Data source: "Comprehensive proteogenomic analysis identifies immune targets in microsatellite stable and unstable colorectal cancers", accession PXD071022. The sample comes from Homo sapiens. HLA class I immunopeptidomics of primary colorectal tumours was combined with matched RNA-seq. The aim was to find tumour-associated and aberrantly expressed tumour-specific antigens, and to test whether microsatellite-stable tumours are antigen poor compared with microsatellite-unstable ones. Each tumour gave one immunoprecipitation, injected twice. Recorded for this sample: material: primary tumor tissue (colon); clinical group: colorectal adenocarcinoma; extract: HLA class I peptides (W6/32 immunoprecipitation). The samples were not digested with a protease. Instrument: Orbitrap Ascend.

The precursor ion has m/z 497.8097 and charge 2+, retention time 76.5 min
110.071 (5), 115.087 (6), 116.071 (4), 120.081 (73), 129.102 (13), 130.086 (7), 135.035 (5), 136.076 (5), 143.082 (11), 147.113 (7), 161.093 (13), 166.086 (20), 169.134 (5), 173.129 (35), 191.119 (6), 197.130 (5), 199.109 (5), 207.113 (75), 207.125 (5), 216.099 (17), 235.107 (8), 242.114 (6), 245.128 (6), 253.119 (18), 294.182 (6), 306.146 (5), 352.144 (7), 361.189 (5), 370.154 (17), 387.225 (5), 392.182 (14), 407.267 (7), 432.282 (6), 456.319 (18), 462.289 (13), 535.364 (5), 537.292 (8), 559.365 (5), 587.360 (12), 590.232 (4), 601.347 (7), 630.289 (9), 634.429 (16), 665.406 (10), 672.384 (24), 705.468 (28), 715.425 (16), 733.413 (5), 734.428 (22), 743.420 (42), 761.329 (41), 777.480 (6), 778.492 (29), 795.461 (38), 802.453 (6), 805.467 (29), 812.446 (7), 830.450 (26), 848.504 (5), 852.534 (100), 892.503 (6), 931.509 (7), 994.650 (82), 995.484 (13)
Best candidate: AAFAVKLFK
Chance of being right: 0.99
Next best: n/a
Mods: none; Molecular formula: C50H79N11O10; Precursor error: +3.7 ppm; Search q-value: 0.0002; Source protein: eIF5-mimic protein 2 (BZW1, Q7L1Q6)
Fragment assignments:
  115.087 a2
  120.081 Imm-F
  129.102 y1-H2O
  130.086 y1-NH3
  143.082 b2
  147.113 y1
  294.182 y2
  361.189 b4
  407.267 y3
  462.289 y8^2
  535.364 y4
  634.429 y5
  705.468 y6
  848.504 b8
  852.534 y7
Likely co-fragmented peptide: RPFTVAASF [z=2] - y1 166.086, y2 253.119, b5 601.347, b6 672.384, b7 743.420, b8 830.450